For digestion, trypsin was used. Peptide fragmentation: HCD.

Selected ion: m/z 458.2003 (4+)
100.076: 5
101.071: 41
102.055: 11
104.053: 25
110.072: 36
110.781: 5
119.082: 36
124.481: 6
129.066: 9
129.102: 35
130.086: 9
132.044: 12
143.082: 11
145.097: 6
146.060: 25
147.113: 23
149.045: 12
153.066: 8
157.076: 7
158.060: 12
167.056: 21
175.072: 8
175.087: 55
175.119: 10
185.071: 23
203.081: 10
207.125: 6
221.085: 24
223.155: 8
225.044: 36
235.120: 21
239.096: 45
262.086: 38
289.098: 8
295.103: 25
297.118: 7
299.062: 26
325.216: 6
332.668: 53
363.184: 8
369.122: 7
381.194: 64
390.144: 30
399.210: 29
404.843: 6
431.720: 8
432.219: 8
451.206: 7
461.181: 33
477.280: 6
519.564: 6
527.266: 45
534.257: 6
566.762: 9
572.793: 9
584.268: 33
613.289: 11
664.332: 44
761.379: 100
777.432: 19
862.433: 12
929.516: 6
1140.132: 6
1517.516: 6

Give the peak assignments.
y1 (175.119); y3 (399.210); y4 (527.266); y5 (664.332); y5++ (332.668); y6 (761.379); y6++ (381.194); y7 (862.433); y7++ (431.720); b2 (262.086); b3 (390.144); b4 (461.181); internal SS (175.072); internal PH-CO (207.125); internal PH (235.120); internal C(cam)Q (289.098); Q immonium (101.071); M immonium (104.053); H immonium (110.072); y7++ iso1 (432.219)

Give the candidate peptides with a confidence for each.
1. TC(cam)QAWSSM(ox)TPHQHSR	good, 85%
2. TC(cam)QAW(ox)SSMTPHQHSR	speculative, 15%

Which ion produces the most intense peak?
m/z 761.379: y6, the last 6 residues (PHQHSR), charge 1+.

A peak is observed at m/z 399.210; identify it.
Assignment for m/z 399.210: y3, i.e. the last 3 residues (HSR), charge 1+.

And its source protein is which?
Apolipoprotein(a) (LPA, P08519), residues 1074 to 1088; it is shared, with other genes numbering 1.

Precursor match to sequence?
Computed m/z 458.2006, giving -0.7 ppm error.